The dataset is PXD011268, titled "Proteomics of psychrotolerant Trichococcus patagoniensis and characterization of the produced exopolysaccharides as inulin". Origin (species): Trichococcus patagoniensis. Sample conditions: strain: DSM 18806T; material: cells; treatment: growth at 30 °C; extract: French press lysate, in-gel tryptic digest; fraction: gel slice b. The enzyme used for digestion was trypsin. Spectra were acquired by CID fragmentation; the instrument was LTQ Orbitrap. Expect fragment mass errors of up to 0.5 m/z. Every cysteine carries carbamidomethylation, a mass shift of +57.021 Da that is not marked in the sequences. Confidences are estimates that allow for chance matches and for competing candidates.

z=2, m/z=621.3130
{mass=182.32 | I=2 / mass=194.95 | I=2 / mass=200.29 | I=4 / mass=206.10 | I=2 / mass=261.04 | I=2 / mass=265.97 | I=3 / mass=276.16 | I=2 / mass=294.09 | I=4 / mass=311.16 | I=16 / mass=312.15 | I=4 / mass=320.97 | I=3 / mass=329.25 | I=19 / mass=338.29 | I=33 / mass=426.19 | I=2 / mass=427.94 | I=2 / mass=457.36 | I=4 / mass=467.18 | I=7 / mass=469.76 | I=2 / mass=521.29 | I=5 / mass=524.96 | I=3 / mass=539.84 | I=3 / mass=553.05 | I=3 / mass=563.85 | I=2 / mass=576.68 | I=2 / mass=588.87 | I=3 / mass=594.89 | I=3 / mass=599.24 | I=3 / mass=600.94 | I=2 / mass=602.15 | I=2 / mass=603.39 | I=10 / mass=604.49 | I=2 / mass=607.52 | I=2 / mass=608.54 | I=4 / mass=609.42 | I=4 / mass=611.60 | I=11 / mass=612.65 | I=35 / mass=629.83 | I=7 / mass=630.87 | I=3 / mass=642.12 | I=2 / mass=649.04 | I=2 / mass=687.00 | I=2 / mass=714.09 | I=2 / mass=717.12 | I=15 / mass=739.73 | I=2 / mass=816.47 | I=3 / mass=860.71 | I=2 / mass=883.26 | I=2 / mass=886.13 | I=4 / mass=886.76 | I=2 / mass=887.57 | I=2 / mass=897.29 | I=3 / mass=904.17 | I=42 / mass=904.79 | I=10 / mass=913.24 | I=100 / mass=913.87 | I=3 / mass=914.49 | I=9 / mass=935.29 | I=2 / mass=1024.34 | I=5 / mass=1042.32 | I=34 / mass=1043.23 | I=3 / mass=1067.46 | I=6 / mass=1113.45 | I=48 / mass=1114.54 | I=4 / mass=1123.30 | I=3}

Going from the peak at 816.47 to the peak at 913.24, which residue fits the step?
Here the gap is 96.77, a match for proline (P) with its residue mass of 97.05.

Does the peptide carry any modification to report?
Modifications to report: none.

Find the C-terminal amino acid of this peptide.
Arginine, i.e. R.

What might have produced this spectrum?
KAEPVSYEYR
ID confidence: very high

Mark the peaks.
b_2 = 200.29, b_3-H2O = 311.16, b_3 = 329.25, y_2 = 338.29, b_4 = 426.19, y_7 2+ = 457.36, y_3 = 467.18, precursor-H2O 2+ = 612.65, y_5 = 717.12, y_6 = 816.47, b_8 = 904.17, y_7 = 913.24, y_8-H2O = 1024.34, y_8 = 1042.32, y_8 13C = 1043.23, b_9 = 1067.46, y_9 = 1113.45, y_9 13C = 1114.54

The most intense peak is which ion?
What appears at m/z 913.24 is y_7, namely the last 7 residues (PVSYEYR), charge 1+.